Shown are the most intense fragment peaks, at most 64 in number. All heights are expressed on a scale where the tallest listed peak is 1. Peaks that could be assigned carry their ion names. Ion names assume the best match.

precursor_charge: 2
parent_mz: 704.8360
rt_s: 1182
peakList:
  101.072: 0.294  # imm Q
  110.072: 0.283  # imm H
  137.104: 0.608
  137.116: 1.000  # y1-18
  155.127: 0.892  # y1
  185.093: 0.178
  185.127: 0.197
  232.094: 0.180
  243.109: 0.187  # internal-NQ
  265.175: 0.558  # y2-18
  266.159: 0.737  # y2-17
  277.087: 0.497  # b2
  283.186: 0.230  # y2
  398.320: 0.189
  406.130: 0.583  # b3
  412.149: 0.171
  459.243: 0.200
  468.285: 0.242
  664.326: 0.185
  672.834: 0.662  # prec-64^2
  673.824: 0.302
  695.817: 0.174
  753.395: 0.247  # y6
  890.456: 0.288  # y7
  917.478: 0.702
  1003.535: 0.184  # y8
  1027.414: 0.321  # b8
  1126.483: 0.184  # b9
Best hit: M(+15.99)EELHNQEVQK(+8.01) - 0.99
Modified residues: oxidation on M1 and a heavy SILAC label on K11
Formula: C51[13C]6H93N15[15N]2O22S
Theoretical neutral mass: 1407.6544 Da
Precursor mass error: +2.2 ppm
Explained intensity: 68%
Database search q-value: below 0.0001
Neutral mass: 1407.657 Da
Stretches of unproven order: M1-E2, N6-E8

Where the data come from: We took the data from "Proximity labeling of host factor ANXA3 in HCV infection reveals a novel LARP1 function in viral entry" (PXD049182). Experimental condition: organism: Homo sapiens; hepatitis C virus; strain: Huh7.5; material: cell lysate streptavidin pull-down; extract: biotinylated proteins, streptavidin enrichment, in-gel trypsin digest. Peptides were produced with trypsin as the protease. Peptides were fragmented with HCD and the spectra were recorded on Q Exactive.